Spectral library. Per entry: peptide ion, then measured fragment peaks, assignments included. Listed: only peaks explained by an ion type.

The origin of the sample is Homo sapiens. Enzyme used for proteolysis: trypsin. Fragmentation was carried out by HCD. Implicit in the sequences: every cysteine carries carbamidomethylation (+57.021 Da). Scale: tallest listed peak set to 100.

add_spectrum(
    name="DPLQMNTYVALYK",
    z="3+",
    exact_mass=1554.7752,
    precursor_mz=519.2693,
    mzs=np.array([129.1029, 136.0765, 147.1138, 171.1142, 185.0930, 213.0872, 242.1508, 310.1790, 326.1697, 339.2045, 423.2623, 454.2333, 494.3006, 585.2765, 593.3699, 756.4368, 782.3444, 800.3721]),
    intensities=np.array([12, 100, 15, 9, 11, 11, 10, 55, 8, 12, 28, 29, 71, 34, 82, 12, 10, 9]),
    assignment=["y1-H2O", "immonium Y", "y1", "internal-VA", "a2", "b2", "internal-LQ", "y2", "b3", "internal-PLQ", "y3", "b4", "y4", "b5", "y5", "y6", "b7-H2O", "b7"]
)
Confidence: 99%

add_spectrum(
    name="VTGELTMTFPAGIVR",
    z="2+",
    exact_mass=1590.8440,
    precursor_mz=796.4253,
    mzs=np.array([104.0528, 120.0805, 173.1278, 175.1182, 183.1121, 201.1223, 215.1385, 240.1330, 288.1180, 300.1534, 341.2173, 359.1900, 387.1856, 401.2010, 500.2703, 583.3011, 612.3793, 759.4467, 860.4949, 991.5344, 1092.5831, 1205.6697, 1391.7312]),
    intensities=np.array([11, 31, 19, 12, 9, 29, 9, 15, 26, 13, 21, 12, 31, 27, 11, 10, 80, 55, 87, 66, 100, 32, 15]),
    assignment=["immonium M", "immonium F", "a2", "y1", "b2-H2O", "b2", "internal-LT", "b3-H2O", "internal-TGE", "internal-GEL", "internal-AGIV", "a4", "b4", "internal-TGEL", "b5", "b6-H2O", "y6", "y7", "y8", "y9", "y10", "y11", "y13"]
)
Confidence: 99%

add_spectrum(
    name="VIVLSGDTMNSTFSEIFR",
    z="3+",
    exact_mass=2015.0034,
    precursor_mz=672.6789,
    mzs=np.array([120.0817, 175.1204, 185.1660, 213.1612, 312.2299, 322.1892, 399.7089, 425.3140, 435.2734, 512.3472, 564.3179, 651.3503, 767.4389, 785.4493, 787.3497, 787.8564, 796.3642, 798.4198, 844.3948, 852.9031, 853.4083, 893.4392, 893.9274, 899.4689, 902.4373, 916.4843, 986.5011, 1082.5272, 1083.5258, 1100.5438]),
    intensities=np.array([28, 13, 97, 100, 52, 23, 9, 16, 23, 10, 24, 81, 7, 18, 8, 11, 7, 83, 10, 7, 8, 7, 12, 34, 10, 6, 31, 7, 11, 32]),
    assignment=["immonium F", "y1", "a2", "b2", "b3", "y2", "y6++", "b4", "y3", "b5", "y4", "y5", "b8-H2O", "b8", "y14-H2O++", "y14-H2O++ iso1", "y14++", "y6", "y15-NH3++", "y15++", "y15++ iso1", "y16-H2O++", "y16-NH3++", "y7", "y16++", "b9", "y8", "y9-H2O", "y9-NH3", "y9"]
)
Confidence: 99%